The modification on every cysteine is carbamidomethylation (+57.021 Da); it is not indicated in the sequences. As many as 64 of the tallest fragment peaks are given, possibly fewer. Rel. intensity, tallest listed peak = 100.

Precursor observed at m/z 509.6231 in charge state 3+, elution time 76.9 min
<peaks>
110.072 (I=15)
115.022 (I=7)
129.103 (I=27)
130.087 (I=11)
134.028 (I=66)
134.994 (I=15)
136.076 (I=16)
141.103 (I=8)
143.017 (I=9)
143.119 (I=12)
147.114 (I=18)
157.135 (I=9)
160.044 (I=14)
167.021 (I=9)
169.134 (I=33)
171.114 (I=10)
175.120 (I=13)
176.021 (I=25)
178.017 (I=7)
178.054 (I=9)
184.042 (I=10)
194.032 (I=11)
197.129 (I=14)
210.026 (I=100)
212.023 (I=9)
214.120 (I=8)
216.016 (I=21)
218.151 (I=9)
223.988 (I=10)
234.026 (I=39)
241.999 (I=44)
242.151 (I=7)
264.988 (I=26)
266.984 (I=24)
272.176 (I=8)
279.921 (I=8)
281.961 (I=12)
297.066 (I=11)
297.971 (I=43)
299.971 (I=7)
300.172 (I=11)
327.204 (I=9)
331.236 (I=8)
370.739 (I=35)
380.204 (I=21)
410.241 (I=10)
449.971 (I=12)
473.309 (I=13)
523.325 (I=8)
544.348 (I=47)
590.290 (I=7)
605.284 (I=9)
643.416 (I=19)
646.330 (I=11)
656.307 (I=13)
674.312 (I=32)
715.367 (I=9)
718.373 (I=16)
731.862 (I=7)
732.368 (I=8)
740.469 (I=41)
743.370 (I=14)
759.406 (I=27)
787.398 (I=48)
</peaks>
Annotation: 147.11 -> y1; 218.15 -> y2; 331.24 -> y3; 473.31 -> y5; 544.35 -> y6; 643.42 -> y7; 740.47 -> y8; 370.74 -> y8++; 674.31 -> b6; 787.40 -> b7; 129.10 -> y1-H2O; 130.09 -> y1-NH3; 656.31 -> b6-H2O; 759.41 -> a7; 214.12 -> int. AAA; 242.15 -> int. VAA; 327.20 -> int. AAAL; 410.24 -> int. PVAAA; 523.33 -> int. PVAAAL
Proposed sequence: TGERETLPVAAALAK, probability 0.99
Mods: none
Monoisotopic mass: 1525.8464 Da
Mass error: +0.7 ppm
Cleavages seen: 8 of 14
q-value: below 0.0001
Order taken from the database: T1-T6

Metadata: Digestion: trypsin. Measurements were performed with Q Exactive as the instrument.